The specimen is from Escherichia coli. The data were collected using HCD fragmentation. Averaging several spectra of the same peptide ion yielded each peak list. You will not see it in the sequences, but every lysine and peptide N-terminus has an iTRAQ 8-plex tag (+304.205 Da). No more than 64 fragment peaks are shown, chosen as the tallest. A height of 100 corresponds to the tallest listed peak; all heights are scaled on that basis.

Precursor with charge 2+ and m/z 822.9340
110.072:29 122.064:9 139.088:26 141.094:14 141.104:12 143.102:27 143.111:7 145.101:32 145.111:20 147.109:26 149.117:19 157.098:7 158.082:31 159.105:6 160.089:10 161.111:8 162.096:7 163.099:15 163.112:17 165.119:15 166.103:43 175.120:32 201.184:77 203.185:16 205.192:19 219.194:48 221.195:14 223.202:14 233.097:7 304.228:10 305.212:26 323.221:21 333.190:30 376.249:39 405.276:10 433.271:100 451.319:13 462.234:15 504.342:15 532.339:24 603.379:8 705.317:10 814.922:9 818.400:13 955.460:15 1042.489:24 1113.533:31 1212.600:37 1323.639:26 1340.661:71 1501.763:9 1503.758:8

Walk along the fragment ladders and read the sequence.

Precursor: m/z 822.9340; charge: 2+; neutral mass: 1643.853 Da.

The y ions, taken from the C-terminus, build up from water plus a proton (19.018):
y1 175.120: +156.102 = R
y3 333.190: +158.070 = a mass that would fit A + S, or G + T
y4 462.234: +129.044 = E
y6 705.317: +243.083 = a mass that would fit D + Q, or E + N, or G + W
y7 818.400: +113.083 = L/I
y8 955.460: +137.060 = H
y9 1042.489: +87.029 = S
y10 1113.533: +71.044 = A
y11 1212.600: +99.067 = V
How far from the last y ion to MH+? 432.26 = Q with the terminal +304.21

b ions read from the N-terminal end; the starting point is a proton (1.007):
b1 433.271: +432.264 = Q with the terminal +304.21
b2 532.339: +99.068 = V
b3 603.379: +71.040 = A

Sequence with mass gaps: QVASHL<243.083>E<158.070>R. Read L as L or I.

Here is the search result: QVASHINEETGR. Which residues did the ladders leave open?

243.083 = NE (calculated 243.086)
158.070 = TG (calculated 158.069)
The peptide's calculated mass is 1643.853 Da.

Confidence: very high
Peak labels: 175.12 = y1, 333.19 = y3, 462.23 = y4, 705.32 = y6, 818.40 = y7, 955.46 = y8, 1042.49 = y9, 1113.53 = y10, 1212.60 = y11, 433.27 = b1, 532.34 = b2, 603.38 = b3, 405.28 = a1, 504.34 = a2, 110.07 = Imm-H, 305.21 = intact tag